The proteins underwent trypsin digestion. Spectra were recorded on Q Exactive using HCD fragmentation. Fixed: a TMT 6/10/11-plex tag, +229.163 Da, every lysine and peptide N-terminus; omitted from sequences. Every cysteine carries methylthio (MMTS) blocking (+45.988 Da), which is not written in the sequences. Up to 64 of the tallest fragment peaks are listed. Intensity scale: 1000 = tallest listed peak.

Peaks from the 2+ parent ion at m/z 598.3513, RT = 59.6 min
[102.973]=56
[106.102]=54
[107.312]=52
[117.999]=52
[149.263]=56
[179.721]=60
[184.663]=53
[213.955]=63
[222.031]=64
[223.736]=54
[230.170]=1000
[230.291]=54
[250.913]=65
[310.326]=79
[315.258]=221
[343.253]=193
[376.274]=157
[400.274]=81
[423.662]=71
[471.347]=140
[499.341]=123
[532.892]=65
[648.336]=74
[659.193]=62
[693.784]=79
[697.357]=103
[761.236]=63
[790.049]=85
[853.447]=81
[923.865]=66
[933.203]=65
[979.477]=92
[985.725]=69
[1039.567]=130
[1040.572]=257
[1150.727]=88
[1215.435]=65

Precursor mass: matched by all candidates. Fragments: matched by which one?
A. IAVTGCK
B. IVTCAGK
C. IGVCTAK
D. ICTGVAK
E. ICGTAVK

Candidate C. b and y ion matches: 3 for A, 3 for B, 7 for C, 3 for D and 3 for E.

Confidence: high
Annotation: 376.274 is y_1, 697.357 is y_4, 853.447 is y_6, 343.253 is b_1, 400.274 is b_2, 499.341 is b_3, 648.336 is b_4, 315.258 is a_1, 471.347 is a_3, 230.170 is cleaved tag